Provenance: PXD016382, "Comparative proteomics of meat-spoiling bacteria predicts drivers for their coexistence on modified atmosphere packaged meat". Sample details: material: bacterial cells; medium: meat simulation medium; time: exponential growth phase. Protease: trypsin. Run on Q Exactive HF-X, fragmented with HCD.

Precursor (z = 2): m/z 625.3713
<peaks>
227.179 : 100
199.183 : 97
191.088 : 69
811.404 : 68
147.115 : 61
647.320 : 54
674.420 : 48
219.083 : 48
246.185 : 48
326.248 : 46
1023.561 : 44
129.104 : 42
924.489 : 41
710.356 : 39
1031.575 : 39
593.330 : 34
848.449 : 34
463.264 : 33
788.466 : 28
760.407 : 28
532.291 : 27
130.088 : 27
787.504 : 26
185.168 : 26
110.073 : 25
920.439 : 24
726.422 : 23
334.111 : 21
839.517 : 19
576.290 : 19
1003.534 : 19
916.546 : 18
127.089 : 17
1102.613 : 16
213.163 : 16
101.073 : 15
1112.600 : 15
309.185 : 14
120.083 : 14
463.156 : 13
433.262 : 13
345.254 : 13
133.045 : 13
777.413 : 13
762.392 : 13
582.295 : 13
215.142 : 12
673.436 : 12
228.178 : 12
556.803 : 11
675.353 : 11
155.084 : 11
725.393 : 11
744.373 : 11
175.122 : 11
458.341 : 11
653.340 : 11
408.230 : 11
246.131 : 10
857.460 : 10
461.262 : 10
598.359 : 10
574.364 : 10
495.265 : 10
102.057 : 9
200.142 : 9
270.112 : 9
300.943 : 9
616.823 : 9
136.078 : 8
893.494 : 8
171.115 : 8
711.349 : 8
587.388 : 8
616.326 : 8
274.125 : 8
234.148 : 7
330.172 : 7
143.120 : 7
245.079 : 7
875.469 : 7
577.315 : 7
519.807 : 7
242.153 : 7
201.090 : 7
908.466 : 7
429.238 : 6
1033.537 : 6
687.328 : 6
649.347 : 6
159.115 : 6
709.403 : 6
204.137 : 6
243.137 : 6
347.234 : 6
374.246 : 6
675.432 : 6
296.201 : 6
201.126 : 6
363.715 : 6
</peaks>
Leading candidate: LIVITGASSGFGK
Posterior probability: 0.99
Modified residues: none; Mass error: +16.2 ppm; Bond coverage: 10 of 12; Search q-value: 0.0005; Precursor neutral mass: 1248.728 Da
Peak annotations: b2 = 227.179 | a2 = 199.183 | y9 = 811.404 | y1 = 147.115 | b3 = 326.248 | y11 = 1023.561 | y1-H2O = 129.104 | y10 = 924.489 | y8 = 710.356 | y1-NH3 = 130.088 | imm F = 120.083 | y6 = 582.295 | y7 = 653.340 | y4 = 408.230 | y5 = 495.265 | y2 = 204.137
Looks chimeric with: M(+15.99)ADELSELVVK, charge 2, m/z 625.33; its peaks: b2 = 219.083 | y2 = 246.185 | b3 = 334.111 | y3 = 345.254 | y4 = 458.341 | b4 = 463.156 | y5 = 587.388 | y6 = 674.420 | y7 = 787.504 | y8 = 916.546 | y9 = 1031.575 | y10 = 1102.613